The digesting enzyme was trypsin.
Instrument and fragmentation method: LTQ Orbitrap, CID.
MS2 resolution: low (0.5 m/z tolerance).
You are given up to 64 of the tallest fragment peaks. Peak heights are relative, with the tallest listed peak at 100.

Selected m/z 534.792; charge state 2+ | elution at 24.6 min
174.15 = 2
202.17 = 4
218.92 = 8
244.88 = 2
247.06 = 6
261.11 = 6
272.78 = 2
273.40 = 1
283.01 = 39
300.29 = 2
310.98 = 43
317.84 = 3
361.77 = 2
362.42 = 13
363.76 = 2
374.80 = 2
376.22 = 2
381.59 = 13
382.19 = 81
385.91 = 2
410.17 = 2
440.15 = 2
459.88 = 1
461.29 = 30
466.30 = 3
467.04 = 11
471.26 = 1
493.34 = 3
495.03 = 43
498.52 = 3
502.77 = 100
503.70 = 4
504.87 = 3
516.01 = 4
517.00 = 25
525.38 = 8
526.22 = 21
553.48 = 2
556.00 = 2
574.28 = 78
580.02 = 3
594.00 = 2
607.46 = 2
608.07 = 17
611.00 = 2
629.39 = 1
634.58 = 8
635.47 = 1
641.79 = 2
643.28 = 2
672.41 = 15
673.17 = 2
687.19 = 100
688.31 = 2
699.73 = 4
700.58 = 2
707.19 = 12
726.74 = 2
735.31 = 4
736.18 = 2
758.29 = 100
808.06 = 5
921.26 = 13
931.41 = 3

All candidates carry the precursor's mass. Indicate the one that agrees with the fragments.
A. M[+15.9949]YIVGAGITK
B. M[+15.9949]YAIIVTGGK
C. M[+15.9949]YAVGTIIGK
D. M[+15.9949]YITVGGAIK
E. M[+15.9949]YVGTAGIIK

B. Matched b and y ions per candidate: 7 for A, 13 for B, 6 for C, 6 for D and 6 for E.

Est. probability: 0.99
Fragment assignments:
687.19 → y7+
758.29 → y8+
382.19 → b3+
574.28 → y6+
310.98 → b2+
495.03 → b4+
283.01 → a2+
461.29 → y5+ or y9++
608.07 → b5+
921.26 → y9+
707.19 → b6+
467.04 → a4+
261.11 → y3+
808.06 → b7+
688.31 → y7+ 13C